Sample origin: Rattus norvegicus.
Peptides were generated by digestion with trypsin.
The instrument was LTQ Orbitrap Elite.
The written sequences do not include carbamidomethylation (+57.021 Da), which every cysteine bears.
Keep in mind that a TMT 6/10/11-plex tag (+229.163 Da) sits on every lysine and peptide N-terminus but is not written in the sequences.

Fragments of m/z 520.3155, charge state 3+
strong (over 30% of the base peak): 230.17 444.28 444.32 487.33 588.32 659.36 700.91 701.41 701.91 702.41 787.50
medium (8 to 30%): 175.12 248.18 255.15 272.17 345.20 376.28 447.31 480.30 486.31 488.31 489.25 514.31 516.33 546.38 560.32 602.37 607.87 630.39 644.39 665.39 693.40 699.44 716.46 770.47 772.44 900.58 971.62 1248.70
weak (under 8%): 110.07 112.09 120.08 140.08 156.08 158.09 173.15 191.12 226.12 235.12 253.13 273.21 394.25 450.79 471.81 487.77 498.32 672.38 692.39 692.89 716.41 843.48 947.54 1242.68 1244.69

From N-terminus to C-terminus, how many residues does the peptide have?
11 amino acid residues.

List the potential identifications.
DGSVAIASKPR (very strong, 99%)

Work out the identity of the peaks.
175.12 is y(1), 272.17 is y(2), 716.46 is y(4), 787.50 is y(5), 394.25 is y(5)(2+), 900.58 is y(6), 450.79 is y(6)(2+), 971.62 is y(7), 486.31 is y(7)(2+), 607.87 is y(10)(2+), 345.20 is b(1), 489.25 is b(3), 588.32 is b(4), 659.36 is b(5), 772.44 is b(6), 843.48 is b(7), 644.39 is b(9)(2+), 158.09 is y(1)-NH3, 255.15 is y(2)-NH3, 699.44 is y(4)-NH3, 770.47 is y(5)-NH3, 560.32 is a(4), 514.31 is precursor-H2O(3+), 498.32 is int(ASK-H2O), 516.33 is int(ASK), 112.09 is imm. R-NH3, 230.17 is whole tag

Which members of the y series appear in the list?
y1, y2, y4, y5, y6, y7 and y10.

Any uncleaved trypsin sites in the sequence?
No site was missed.

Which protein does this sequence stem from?
Succinyl-CoA:3-ketoacid coenzyme A transferase 1, mitochondrial (Oxct1, B2GV06), residues 177 to 187.